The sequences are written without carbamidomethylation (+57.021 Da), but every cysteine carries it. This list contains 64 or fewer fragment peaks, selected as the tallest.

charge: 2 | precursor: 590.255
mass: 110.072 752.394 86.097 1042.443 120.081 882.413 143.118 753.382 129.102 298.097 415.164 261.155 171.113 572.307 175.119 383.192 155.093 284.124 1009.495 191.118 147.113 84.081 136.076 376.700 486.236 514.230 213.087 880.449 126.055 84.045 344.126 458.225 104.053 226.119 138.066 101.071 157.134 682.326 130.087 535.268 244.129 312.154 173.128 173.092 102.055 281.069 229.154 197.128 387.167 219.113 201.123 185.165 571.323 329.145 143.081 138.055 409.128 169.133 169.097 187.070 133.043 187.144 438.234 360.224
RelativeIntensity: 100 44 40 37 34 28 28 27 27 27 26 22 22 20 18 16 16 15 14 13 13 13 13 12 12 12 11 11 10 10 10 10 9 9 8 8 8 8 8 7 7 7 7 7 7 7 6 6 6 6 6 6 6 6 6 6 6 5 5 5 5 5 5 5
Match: HCEAFASMAR - 99%
Modified residues: only the fixed ones
Theoretical neutral mass: 1178.4961 Da
Intensity explained: 35%
Bonds covered: 6 of 9
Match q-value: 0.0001
Source protein: Uncharacterized protein (GL50803_009183, A8BEW2)
Residues: 541-550
Measured neutral mass: 1178.495 Da
Order not fixed by the main ion series: A6-A9
Labelled peaks: y1 at 175.119 | y5 at 535.268 | y6 at 682.326 | y7 at 753.382 | y8 at 882.413 | y9 at 1042.443 | b2 at 298.097 | b3-H2O at 409.128 | immonium E-H2O at 84.045 | immonium E at 102.055 | immonium M at 104.053 | immonium H at 110.072 | immonium F at 120.081 | immonium C(cam) at 133.043

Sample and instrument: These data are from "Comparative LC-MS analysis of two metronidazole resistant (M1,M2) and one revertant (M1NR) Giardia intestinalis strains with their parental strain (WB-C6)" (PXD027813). The sample was taken from Giardia lamblia ATCC 50803. Recorded for this sample: material: trophozoite cells; medium: TYI-S-33; strain: WB-C6; genotype: parental, metronidazole sensitive. The protease here was trypsin. Instrument: Q Exactive Plus (fragmentation by HCD).